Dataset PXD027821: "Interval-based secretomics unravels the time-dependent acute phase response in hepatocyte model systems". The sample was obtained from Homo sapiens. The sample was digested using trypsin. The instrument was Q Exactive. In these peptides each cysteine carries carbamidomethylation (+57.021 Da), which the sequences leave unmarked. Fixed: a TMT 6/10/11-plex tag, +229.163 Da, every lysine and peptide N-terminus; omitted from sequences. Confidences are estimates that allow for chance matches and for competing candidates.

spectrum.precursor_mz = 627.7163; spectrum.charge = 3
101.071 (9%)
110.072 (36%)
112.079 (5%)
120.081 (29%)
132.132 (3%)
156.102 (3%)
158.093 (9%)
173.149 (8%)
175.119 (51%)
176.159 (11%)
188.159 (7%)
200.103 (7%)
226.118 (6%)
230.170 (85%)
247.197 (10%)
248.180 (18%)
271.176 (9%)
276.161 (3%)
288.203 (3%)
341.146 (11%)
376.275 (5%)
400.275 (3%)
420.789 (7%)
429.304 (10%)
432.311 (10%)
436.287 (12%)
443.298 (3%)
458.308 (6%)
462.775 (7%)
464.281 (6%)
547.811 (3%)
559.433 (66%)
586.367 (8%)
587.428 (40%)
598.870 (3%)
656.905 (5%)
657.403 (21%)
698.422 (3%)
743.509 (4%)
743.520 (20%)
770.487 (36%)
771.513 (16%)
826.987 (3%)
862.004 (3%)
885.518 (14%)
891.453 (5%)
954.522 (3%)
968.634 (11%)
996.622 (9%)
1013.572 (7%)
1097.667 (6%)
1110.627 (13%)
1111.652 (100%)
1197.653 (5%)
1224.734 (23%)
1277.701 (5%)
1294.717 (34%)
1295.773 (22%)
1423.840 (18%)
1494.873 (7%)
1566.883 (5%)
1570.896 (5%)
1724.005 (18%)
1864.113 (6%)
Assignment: KPSPQDIAQAVLR
P(correct): 0.99
Formula: C78[13C]8H147N21[15N]2O23; Calculated mass: 1880.1249 Da; Precursor mass error: +1.1 ppm; Source protein: E3 ubiquitin-protein ligase RNF213 (RNF213, Q63HN8); Order not fixed by the main ion series: none
Peak identities: 101.071 = Q immonium | 158.093 = y1-NH3 | 175.119 = y1 | 200.103 = int(AQ) | 226.118 = int(PQ) | 230.170 = cleaved tag | 271.176 = y2-NH3 | 288.203 = y2 | 341.146 = int(PQD) | 458.308 = y4 | 547.811 = b6-NH3^2+ | 559.433 = a1 | 586.367 = y5 | 587.428 = b1 | 657.403 = y6 | 743.520 = a3 | 770.487 = y7 | 771.513 = b3 | 885.518 = y8 | 968.634 = a5 | 996.622 = b5 | 1013.572 = y9 | 1110.627 = y10 | 1111.652 = b6 | 1197.653 = y11 | 1224.734 = b7 | 1294.717 = y12 | 1295.773 = b8 | 1423.840 = b9 | 1494.873 = b10